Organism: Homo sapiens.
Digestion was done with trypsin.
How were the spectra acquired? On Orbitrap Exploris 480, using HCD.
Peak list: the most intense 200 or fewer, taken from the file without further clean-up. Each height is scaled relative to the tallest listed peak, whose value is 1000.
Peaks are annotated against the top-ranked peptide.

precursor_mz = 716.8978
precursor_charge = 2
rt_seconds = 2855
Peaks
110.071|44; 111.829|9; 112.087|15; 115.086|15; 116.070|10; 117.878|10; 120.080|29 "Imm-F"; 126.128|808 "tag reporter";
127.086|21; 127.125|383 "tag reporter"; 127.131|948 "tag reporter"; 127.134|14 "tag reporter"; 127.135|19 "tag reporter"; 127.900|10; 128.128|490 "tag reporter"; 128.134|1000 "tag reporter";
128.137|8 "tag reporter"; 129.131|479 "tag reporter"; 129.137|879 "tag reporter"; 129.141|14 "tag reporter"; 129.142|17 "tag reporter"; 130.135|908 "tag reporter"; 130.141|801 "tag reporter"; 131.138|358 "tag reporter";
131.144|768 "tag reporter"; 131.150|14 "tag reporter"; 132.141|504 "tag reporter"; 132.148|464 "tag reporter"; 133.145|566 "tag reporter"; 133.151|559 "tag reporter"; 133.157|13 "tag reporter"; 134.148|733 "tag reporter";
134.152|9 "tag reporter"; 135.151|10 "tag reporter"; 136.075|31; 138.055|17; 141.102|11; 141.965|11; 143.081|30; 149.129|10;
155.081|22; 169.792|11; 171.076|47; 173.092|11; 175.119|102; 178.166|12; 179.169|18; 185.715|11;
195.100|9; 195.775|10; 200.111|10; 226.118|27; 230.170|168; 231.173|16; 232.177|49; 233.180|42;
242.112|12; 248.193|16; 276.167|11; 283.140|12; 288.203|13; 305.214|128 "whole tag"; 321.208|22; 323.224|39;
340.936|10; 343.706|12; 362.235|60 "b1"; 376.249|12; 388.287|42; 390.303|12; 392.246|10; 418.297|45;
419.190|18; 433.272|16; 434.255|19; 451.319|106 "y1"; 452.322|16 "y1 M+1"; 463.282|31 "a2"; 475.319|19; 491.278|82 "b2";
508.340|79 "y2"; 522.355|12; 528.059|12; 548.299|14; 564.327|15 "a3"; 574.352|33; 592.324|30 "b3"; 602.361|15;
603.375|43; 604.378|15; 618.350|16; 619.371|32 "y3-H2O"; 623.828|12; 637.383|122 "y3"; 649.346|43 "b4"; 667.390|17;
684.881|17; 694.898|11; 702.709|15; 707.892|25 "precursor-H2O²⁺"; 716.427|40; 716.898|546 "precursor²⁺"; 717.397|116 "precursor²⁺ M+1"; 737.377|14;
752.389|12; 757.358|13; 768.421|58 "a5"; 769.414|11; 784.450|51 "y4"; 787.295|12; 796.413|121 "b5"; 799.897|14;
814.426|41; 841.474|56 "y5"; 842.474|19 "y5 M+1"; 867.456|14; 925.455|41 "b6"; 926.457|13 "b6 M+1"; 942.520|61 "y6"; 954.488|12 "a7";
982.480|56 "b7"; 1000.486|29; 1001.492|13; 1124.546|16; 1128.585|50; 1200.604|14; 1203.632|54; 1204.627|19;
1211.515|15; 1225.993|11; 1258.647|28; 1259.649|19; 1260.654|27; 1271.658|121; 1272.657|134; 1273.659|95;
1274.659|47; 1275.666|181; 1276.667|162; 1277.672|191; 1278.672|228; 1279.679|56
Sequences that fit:
* [TMTpro]-GETGFQ[Deamidated]GK[TMTpro] (prob. 99%)
Chemical formula: C51[13C]14H103N11[15N]4O20 | Intensity explained: 81% | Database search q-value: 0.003 | Neutral mass: 1431.781 Da | Order not fixed by the main ion series: none